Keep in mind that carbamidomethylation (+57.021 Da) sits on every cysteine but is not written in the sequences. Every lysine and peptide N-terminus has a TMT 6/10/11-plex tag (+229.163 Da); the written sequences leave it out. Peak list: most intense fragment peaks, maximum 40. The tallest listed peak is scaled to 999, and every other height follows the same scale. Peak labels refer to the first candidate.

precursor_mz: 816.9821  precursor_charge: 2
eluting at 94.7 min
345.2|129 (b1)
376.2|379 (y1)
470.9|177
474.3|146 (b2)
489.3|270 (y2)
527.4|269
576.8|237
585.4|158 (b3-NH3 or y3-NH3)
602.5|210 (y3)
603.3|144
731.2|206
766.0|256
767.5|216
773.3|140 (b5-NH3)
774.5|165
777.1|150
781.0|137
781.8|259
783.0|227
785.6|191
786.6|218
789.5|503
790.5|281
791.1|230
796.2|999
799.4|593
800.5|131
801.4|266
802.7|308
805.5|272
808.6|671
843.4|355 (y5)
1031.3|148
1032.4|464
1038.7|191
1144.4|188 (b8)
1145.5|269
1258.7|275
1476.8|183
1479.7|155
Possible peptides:
1) DEQSTLQLLK, probability 99%
PTMs: only the fixed ones | Molecular formula: C66[13C]8H127N15[15N]2O23 | Bond coverage: 6 of 9 | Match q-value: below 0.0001 | Measured neutral mass: 1631.950 Da | Residues whose order the peaks leave open: Q3-T5, L6-Q7

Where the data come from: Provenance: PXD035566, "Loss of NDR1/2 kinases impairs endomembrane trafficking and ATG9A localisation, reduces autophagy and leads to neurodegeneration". The biological material was derived from Mus musculus. Recorded for this sample: strain: C57BL/6J background; material: hippocampus; time: postnatal day 20; extract: total proteome (phospho-enrichment flow-through), high-pH reversed-phase fraction; tmt mix: 5 control and 5 Ndr1/2 double knockout hippocampi; fraction: high-pH fraction 4. Protein cleavage by trypsin. Run on Orbitrap Eclipse, fragmented with CID. Low-resolution MS/MS; allow 0.5 m/z on fragment masses.